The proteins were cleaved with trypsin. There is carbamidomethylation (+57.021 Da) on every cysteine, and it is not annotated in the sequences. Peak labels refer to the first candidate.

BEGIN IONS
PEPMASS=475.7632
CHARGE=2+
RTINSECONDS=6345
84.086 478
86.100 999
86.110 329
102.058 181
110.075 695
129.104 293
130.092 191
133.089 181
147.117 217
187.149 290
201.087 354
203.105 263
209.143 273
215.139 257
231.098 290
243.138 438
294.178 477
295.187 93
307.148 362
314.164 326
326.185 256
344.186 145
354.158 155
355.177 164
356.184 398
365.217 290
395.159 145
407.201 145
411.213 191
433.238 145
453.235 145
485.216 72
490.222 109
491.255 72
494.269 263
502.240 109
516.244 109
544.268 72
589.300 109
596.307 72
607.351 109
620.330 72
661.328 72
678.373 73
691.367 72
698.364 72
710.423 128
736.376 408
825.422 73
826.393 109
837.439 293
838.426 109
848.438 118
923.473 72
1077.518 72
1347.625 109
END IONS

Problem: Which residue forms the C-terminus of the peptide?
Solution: Lysine, K.

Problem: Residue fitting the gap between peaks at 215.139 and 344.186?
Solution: Peak-to-peak difference 129.047; matches glutamate (E), residue mass 129.043.

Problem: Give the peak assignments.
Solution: [(294.178, "y2 +FK"), (365.217, "y3 +A"), (494.269, "y4 +E"), (607.351, "y5 +I"), (736.376, "y6 +E"), (837.439, "y7 +T"), (215.139, "b2 +IT"), (344.186, "b3 +E"), (129.104, "y1-18")]

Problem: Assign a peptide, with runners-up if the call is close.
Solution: ITEIEAFK
Conf.: almost certain, 99%
Alternative assignments: none in contention

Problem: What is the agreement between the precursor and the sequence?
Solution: Theoretical m/z = 475.7633, thus error = -0.2 ppm.

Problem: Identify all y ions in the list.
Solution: y2, y3, y4, y5, y6 and y7.

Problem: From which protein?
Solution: Transaldolase (tal, Q9ZJC5, Helicobacter pylori), residues 273 to 280.